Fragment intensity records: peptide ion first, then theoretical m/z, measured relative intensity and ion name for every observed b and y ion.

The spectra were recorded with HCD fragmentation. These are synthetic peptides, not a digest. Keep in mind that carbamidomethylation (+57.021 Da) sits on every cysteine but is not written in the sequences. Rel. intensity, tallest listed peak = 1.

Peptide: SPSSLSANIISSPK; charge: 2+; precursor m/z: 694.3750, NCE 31
(147.11 0.02) = y1
(185.09 0.35) = b2
(244.17 0.19) = y2
(272.12 0.15) = b3
(331.20 0.13) = y3
(359.16 0.12) = b4
(418.23 0.18) = y4
(472.24 0.08) = b5
(515.30 0.01) = y10++
(531.31 0.15) = y5
(559.27 0.03) = b6
(630.31 0.01) = b7
(644.40 0.05) = y6
(650.86 0.18) = y13++
(744.35 0.03) = b8
(758.44 0.16) = y7
(829.48 0.31) = y8
(857.44 0.04) = b9
(916.51 1.00) = y9
(970.52 0.01) = b10
(1029.59 0.32) = y10
(1116.63 0.31) = y11
(1203.66 0.39) = y12

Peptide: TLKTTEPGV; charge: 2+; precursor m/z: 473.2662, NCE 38
(118.09 0.19) = y1
(175.11 0.16) = y2
(215.14 0.11) = b2
(272.16 1.00) = y3
(273.17 0.10) = b5++
(337.69 0.01) = b6++
(343.23 0.06) = b3
(401.20 0.01) = y4
(444.28 0.09) = b4
(545.33 0.05) = b5
(674.37 0.17) = b6
(731.39 0.12) = y7
(828.45 0.02) = b8
(844.48 0.01) = y8

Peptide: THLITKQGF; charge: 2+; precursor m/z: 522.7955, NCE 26
(166.09 0.04) = y1
(223.11 0.05) = y2
(239.11 1.00) = b2
(351.17 0.07) = y3
(352.20 0.49) = b3
(411.75 0.06) = b7++
(440.26 0.08) = b8++
(465.28 0.15) = b4
(472.27 0.28) = y8++
(479.26 0.09) = y4
(566.33 0.05) = b5
(580.31 0.25) = y5
(693.39 0.45) = y6
(806.48 0.81) = y7
(822.48 0.04) = b7
(879.50 0.01) = b8

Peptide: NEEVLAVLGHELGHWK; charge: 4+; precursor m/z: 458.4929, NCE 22
(147.11 0.02) = y1
(244.09 0.12) = b2
(333.19 0.05) = y2
(359.53 0.09) = y9+++
(373.14 0.14) = b3
(392.55 0.16) = y10+++
(416.23 0.15) = y11+++
(453.73 0.10) = y7++
(453.92 0.20) = y12+++
(472.20 0.23) = b4
(482.24 0.41) = y8++
(486.95 0.06) = y13+++
(529.96 0.05) = y14+++
(538.79 1.00) = y9++
(585.29 0.15) = b5
(588.32 0.63) = y10++
(623.84 0.63) = y11++
(640.36 0.03) = y5
(656.33 0.16) = b6
(680.38 0.20) = y12++
(729.91 0.02) = y13++
(755.39 0.03) = b7
(769.40 0.04) = y6

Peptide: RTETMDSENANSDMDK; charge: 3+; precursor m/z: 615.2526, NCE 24
(147.11 0.36) = y1
(262.14 0.30) = y2
(367.66 0.16) = b6++
(387.20 0.19) = b3
(411.18 0.17) = b7++
(447.68 0.19) = y8++
(488.25 0.39) = b4
(532.72 0.23) = b9++
(568.24 0.43) = b10++
(595.24 0.43) = y5
(619.29 0.57) = b5
(709.28 0.96) = y6
(734.31 1.00) = b6
(780.32 0.62) = y7
(821.35 0.51) = b7
(894.36 0.75) = y8
(950.39 0.58) = b8
(1023.40 0.20) = y9
(1064.43 0.23) = b9

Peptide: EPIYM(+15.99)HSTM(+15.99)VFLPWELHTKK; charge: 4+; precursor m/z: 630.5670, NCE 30
(147.11 0.29) = y1
(227.10 0.06) = b2
(275.21 0.07) = y2
(313.70 0.03) = y5++
(376.26 0.09) = y3
(513.31 0.10) = y4
(519.79 1.00) = y8++
(576.33 0.15) = y9++
(623.99 0.07) = y15+++
(626.40 0.10) = y5
(649.87 0.11) = y10++
(673.01 0.11) = y16+++
(699.40 0.06) = y11++
(727.36 0.20) = y17+++
(755.44 0.17) = y6
(823.44 0.05) = y13++
(935.49 0.07) = y15++
(941.52 0.13) = y7
(1038.57 0.70) = y8
(1151.66 0.05) = y9

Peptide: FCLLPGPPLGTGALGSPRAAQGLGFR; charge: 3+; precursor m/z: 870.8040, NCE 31
(175.12 0.01) = y1
(308.11 0.31) = b2
(322.19 0.01) = y2
(379.21 0.01) = y3
(421.19 0.40) = b3
(534.27 0.04) = b4
(536.80 0.01) = y10++
(549.31 0.01) = y5
(608.83 0.01) = y12++
(631.33 0.01) = b5
(665.37 0.01) = y13++
(688.35 0.01) = b6
(700.89 0.01) = y14++
(729.40 0.01) = y15++
(748.41 0.01) = y7
(779.93 0.01) = y16++
(785.40 0.01) = b7
(808.44 0.04) = y17++
(819.45 0.01) = y8
(913.51 0.05) = y19++
(962.03 0.07) = y20++
(990.54 0.06) = y21++
(1031.55 0.02) = b21++
(1039.07 1.00) = y22++
(1095.61 0.04) = y23++
(1152.15 0.02) = y24++

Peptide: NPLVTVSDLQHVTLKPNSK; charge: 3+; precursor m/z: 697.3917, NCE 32
(147.11 0.18) = y1
(212.10 0.35) = b2
(325.19 0.62) = b3
(348.19 0.07) = y3
(424.26 0.12) = b4
(445.24 0.60) = y4
(512.30 0.07) = y9++
(573.34 0.13) = y5
(733.90 0.43) = y13++
(783.44 0.30) = y14++
(787.47 0.35) = y7
(826.43 0.17) = b8
(833.96 1.00) = y15++
(883.49 0.67) = y16++
(886.54 0.14) = y8
(940.04 0.11) = y17++
(1023.59 0.19) = y9